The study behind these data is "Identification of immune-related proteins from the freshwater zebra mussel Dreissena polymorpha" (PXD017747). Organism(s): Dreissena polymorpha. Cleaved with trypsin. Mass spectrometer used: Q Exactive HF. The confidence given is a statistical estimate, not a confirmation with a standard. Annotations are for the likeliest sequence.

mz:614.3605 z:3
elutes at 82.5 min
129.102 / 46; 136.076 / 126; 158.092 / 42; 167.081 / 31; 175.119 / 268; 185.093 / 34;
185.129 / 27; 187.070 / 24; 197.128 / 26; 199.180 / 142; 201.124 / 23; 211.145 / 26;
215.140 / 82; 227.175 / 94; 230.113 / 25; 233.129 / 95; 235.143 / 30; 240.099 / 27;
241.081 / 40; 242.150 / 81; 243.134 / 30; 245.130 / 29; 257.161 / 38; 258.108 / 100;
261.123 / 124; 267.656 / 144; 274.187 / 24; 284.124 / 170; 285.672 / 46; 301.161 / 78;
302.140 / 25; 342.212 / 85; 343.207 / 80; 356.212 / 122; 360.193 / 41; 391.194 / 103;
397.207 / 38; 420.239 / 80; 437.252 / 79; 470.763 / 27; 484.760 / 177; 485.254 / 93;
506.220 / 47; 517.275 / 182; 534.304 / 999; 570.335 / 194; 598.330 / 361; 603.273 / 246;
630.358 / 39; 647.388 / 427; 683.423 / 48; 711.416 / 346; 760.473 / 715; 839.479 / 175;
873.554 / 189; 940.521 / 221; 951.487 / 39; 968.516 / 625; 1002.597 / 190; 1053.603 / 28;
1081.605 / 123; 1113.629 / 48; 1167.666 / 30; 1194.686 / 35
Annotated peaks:
y1 +R: 175.119
y2 +V: 274.187
y3 +Y: 437.252
y4 +P: 534.304
y4++: 267.656
y5 +L: 647.388
y6 +L: 760.473
y7 +I: 873.554
y8 +E: 1002.597
b3 +GSR: 301.161
b6 +PSI: 598.330
b7 +L: 711.416
b7++: 356.212
b8 +Q: 839.479
b8++: 420.239
b9 +E: 968.516
b9++: 484.760
b10 +I: 1081.605
b11 +L: 1194.686
y1-NH3: 158.092
y2-NH3: 257.161
y4-NH3: 517.275
y5-NH3: 630.358
y9-NH3: 1113.629
b9-NH3: 951.487
a6: 570.335
a7: 683.423
a9: 940.521
a10: 1053.603
internal PS-H2O: 167.081
internal PS: 185.093
internal IL-CO: 199.180
internal SI: 201.124
internal LP: 211.145
internal EI-CO: 215.140
internal IL: 227.175
internal QE-CO: 230.113
internal PY-CO: 233.129
internal QE-H2O: 240.099
internal LQ: 242.150
internal EI: 243.134
internal QE: 258.108
internal PY: 261.123
internal PYV: 360.193
imm Y: 136.076
Plausible peptides:
1. GSRPSILQEILLPYVR (very high)
Mods: none | Elemental formula: C84H141N23O23 | Calculated mass: 1840.0571 Da | Precursor mass error: +1.4 ppm | Bonds covered: 11 of 15 | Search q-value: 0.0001 | Protein: Uncharacterized protein (DPMN_160274, A0A9D4IRH2) | Organism: Dreissena polymorpha